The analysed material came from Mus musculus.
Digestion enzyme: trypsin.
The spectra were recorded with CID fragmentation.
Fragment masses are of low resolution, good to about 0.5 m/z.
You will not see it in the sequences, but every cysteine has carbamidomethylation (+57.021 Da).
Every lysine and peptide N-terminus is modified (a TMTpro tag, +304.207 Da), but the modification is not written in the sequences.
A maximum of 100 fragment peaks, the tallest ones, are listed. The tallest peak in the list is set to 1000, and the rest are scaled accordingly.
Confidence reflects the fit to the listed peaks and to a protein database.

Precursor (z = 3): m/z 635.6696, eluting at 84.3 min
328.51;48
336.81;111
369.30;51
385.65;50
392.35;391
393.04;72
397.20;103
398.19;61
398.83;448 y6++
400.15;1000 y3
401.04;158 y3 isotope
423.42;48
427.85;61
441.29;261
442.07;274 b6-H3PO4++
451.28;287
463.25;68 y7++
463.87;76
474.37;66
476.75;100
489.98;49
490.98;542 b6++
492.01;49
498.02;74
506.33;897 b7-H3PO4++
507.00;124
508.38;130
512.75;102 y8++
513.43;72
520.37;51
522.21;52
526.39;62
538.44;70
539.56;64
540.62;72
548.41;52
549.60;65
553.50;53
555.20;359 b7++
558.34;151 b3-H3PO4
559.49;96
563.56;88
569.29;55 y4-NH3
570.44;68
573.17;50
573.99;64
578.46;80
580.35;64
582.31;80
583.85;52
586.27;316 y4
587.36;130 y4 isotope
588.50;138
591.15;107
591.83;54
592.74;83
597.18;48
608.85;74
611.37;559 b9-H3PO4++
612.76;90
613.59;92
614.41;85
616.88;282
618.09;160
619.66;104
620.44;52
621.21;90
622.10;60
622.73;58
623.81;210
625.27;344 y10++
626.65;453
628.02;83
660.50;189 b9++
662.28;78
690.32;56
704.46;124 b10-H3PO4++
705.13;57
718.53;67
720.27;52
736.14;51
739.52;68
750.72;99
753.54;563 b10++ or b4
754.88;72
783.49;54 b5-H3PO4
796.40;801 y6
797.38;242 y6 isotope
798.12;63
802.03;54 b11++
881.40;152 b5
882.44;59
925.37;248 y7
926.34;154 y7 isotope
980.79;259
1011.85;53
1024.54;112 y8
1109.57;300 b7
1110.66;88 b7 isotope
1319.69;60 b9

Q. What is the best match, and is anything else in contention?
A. ALS[+79.9663]PQVEPLWPQR
Conf.: 99%

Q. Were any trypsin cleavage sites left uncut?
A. No.

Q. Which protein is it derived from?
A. Homeobox and leucine zipper protein Homez (Homez, Q80W88), residues 316 to 328.

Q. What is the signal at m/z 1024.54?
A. The peak at m/z 1024.54 is the ion y8, which here means the last 8 residues (VEPLWPQR), charge 1+.

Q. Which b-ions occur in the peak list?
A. b5, b6, b7, b9 and b11.